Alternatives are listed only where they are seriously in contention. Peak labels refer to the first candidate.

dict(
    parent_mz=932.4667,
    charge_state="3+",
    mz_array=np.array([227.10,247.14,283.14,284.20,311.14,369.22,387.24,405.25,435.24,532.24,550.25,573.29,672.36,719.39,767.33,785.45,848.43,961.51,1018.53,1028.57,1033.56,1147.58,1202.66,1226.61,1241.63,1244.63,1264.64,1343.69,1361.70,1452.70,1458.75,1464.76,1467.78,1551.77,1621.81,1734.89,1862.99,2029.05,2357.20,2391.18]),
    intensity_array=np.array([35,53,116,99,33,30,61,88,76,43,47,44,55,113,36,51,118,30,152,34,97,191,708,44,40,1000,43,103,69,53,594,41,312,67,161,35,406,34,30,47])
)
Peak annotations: y11 (1244.63); y10 (1147.58); y9 (1018.53); y7 (848.43); a2 (283.14); y6 (719.39); y12 (1343.69); y3 (435.24); b13 (1551.77); y12^2 (672.36); b12 (1452.70); y11-H2O (1226.61); internal PE (227.10); y18 (2029.05); b2 (311.14); y21 (2357.20); y8 (961.51)
Leading candidate: YFQDNVLSEDKLVPEGIEGQVPYR (90%)
Formula: C126H191N31O41 | Precursor error: -1.1 ppm | Intensity explained: 42% | Cleavages seen: 11 of 23 | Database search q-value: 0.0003 | Protein: Inosine-5'-monophosphate dehydrogenase (guaB2, A0ABY3Z4R1) | Protein positions: 414-437 | Measured neutral mass: 2794.378 Da | Residues whose order the peaks leave open: Y1-F2, D4-V6, L7-L12, G19-V21, P22-R24

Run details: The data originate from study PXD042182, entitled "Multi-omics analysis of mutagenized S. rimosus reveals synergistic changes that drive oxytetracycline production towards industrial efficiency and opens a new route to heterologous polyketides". In terms of species, the sample is from Streptomyces rimosus subsp. rimosus. Sample conditions: material: cells. The enzyme used for digestion was trypsin. Mass spectrometer used: Q Exactive HF. The peak lists were processed by MaxQuant, which moves fragments of known charge to their 1+ m/z.